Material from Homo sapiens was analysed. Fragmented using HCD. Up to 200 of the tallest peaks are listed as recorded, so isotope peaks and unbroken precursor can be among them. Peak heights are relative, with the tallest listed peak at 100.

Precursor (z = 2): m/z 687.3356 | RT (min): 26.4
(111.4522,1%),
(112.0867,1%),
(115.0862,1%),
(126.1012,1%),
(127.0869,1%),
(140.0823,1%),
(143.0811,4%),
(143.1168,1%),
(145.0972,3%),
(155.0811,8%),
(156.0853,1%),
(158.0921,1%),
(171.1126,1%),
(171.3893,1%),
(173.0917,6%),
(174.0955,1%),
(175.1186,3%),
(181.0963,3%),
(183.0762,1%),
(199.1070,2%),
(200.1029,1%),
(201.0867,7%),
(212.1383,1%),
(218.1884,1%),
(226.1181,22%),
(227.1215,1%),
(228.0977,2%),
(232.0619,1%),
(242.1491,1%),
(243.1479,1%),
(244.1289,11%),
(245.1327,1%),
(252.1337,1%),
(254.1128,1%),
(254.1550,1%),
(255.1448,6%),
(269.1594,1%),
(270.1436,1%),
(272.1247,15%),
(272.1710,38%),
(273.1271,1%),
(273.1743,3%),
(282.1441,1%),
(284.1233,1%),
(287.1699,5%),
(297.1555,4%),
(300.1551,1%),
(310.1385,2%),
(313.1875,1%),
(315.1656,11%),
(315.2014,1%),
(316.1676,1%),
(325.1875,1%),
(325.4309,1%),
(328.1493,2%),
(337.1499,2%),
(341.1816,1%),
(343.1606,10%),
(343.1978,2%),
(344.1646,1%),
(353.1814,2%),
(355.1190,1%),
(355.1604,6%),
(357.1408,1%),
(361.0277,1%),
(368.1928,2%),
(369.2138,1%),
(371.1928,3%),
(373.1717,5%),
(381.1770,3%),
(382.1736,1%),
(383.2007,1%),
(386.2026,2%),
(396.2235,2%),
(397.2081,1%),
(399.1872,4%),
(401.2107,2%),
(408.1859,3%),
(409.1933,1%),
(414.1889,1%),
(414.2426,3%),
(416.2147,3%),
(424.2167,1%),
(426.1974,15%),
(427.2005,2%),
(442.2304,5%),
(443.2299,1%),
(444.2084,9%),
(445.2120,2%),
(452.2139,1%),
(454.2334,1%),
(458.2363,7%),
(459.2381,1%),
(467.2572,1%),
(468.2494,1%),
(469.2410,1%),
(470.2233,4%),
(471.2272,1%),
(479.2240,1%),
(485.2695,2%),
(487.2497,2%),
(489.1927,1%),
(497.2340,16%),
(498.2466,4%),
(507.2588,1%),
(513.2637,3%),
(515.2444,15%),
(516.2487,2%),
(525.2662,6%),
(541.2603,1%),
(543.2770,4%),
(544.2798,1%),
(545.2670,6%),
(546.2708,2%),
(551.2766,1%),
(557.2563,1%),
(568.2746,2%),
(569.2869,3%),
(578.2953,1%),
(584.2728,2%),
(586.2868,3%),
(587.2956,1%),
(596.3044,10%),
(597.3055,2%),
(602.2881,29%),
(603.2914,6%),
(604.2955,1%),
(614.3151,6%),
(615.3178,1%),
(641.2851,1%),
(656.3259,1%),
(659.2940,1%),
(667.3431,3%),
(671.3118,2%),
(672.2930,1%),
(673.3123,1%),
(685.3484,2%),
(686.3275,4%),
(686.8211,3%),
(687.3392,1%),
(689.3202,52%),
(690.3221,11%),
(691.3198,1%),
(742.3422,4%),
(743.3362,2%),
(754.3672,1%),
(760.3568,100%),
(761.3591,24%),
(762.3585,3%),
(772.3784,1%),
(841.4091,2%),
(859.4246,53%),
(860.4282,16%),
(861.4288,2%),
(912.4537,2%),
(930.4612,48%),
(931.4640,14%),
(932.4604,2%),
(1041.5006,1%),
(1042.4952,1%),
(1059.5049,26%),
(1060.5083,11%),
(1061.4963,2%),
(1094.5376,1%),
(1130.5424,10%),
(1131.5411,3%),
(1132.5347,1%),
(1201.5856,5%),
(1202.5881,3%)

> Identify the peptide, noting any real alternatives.
ATAAEAVASGSGEPR
Confidence in the match: 0.99

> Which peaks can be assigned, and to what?
R-NH3 immonium 112.09
int. AA-CO 115.09
int. AA 143.08
int. AV-CO 143.12
a2 145.10
b2-H2O 155.08
b2-H2O M+1 156.09
y1-NH3 158.09
int. AV 171.11
b2 173.09
b2 M+1 174.10
y1 175.12
int. AE-H2O 183.08
int. AE 201.09
b3-H2O 226.12
b3-H2O M+1 227.12
int. AVA 242.15
b3 244.13
b3 M+1 245.13
int. AAE-H2O 254.11
y2-NH3 255.14
int. AAE 272.12
y2 272.17
int. AAE M+1 273.13
y2 M+1 273.17
int. EAV-H2O 282.14
int. GEP 284.12
a4 287.17
b4-H2O 297.16
int. EAV 300.16
b4 315.17
b4 M+1 316.17
int. AAEA 343.16
int. AAEA M+1 344.16
int. AEAV 371.19
int. TAAE 373.17
y3-H2O 383.20
y3 401.21
a5 416.21
b5-H2O 426.20
b5-H2O M+1 427.20
b5 444.21
b5 M+1 445.21
y4 458.24
y4 M+1 459.24
a6 487.25
b6-H2O 497.23
b6 515.24
b6 M+1 516.25
y5 545.27
y5 M+1 546.27
y12-NH3(2+) 557.26
y6-H2O 584.27
b7-H2O 596.30
b7-H2O M+1 597.31
y6 602.29
y6 M+1 603.29
y6 M+2 604.30
b7 614.32
b7 M+1 615.32
b8-H2O 667.34
y7-H2O 671.31
y7-NH3 672.29
b8 685.35
prec(2+) 687.34
y7 689.32
y7 M+1 690.32
y7 M+2 691.32
y8-H2O 742.34
y8-NH3 743.34
b9-H2O 754.37
y8 760.36
y8 M+1 761.36
y8 M+2 762.36
b9 772.38
y9-H2O 841.41
y9 859.42
y9 M+1 860.43
y9 M+2 861.43
y10-H2O 912.45
y10 930.46
y10 M+1 931.46
y10 M+2 932.46
y11-H2O 1041.50
y11 1059.50
y11 M+1 1060.51
y12 1130.54
y12 M+1 1131.54
y12 M+2 1132.53
y13 1201.59
y13 M+1 1202.59

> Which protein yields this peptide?
Hypoxia-inducible factor 1-alpha inhibitor (HIF1AN, Q9NWT6), residues 3 to 17.

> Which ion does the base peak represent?
m/z 760.3568 is due to y8, that is, the last 8 residues (ASGSGEPR), charge 1+.